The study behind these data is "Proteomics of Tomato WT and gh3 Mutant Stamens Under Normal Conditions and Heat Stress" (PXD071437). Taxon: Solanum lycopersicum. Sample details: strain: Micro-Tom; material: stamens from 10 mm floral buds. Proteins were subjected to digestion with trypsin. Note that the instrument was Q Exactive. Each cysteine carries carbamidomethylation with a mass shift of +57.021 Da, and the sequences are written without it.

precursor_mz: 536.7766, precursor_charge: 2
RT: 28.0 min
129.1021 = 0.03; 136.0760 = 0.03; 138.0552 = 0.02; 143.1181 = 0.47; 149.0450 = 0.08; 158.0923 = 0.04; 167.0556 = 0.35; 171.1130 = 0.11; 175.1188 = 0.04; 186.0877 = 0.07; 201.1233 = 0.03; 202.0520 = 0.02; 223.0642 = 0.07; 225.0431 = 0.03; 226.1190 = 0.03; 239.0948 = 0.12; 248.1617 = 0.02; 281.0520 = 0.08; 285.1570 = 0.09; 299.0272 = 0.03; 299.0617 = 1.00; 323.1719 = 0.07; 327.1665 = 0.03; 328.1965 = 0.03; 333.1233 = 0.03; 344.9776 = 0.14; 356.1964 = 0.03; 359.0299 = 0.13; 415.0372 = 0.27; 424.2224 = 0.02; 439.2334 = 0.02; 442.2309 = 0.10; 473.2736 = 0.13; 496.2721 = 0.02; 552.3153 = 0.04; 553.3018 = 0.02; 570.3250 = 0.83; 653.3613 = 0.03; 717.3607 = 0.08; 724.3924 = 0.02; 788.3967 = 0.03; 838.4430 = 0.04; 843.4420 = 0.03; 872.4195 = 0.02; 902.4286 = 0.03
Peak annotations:
m/z 248.1617: y(2)
m/z 473.2736: y(4)
m/z 570.3250: y(5)
m/z 717.3607: y(6)
m/z 788.3967: y(7)
m/z 902.4286: y(8)
m/z 171.1130: b(2)
m/z 285.1570: b(3)
m/z 356.1964: b(4)
m/z 129.1021: y(1)-H2O
m/z 552.3153: y(5)-H2O
m/z 553.3018: y(5)-NH3
m/z 653.3613: y(6)-CH4SO
m/z 838.4430: y(8)-CH4SO
m/z 439.2334: b(5)-CH4SO
m/z 143.1181: a(2)
m/z 328.1965: a(4)
m/z 323.1719: PPQ internal
m/z 327.1665: PQT internal
m/z 333.1233: NAM(ox) internal
m/z 424.2224: PPQT internal
Ranking:
- GINAM(ox)PPQTK	99%
PTMs: oxidation on M5
Calculated mass: 1071.5383 Da
Explained intensity: 44%
Residues the ladder does not order: G1-I2, P7-Q8, T9-K10